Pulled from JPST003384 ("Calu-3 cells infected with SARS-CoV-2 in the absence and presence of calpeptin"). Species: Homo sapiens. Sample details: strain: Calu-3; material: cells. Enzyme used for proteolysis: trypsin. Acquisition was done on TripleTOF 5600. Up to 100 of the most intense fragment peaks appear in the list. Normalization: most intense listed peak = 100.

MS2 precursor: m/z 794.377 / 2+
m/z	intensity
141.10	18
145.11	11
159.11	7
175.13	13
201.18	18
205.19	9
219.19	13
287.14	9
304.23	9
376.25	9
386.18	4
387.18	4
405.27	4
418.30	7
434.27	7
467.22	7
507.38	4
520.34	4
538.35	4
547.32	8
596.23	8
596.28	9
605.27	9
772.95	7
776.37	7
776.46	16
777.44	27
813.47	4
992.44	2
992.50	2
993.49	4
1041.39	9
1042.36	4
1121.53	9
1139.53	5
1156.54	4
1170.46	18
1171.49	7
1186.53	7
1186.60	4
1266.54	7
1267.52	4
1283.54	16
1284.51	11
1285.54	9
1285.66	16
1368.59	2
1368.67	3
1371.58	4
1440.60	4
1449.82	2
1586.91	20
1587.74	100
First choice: [iTRAQ8plex]-LESENDEYER (90%)
Calculated mass: 1586.7367 Da
Share of listed intensity explained: 13%
Bond coverage: 4 of 9
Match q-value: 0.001
Organism: Homo sapiens
Observed mass: 1586.739 Da
Annotated peaks:
1170.46 → y9
596.28 → y4
287.14 → y2-NH3
1041.39 → y8
1121.53 → b7
418.30 → b1
467.22 → y3
992.50 → b6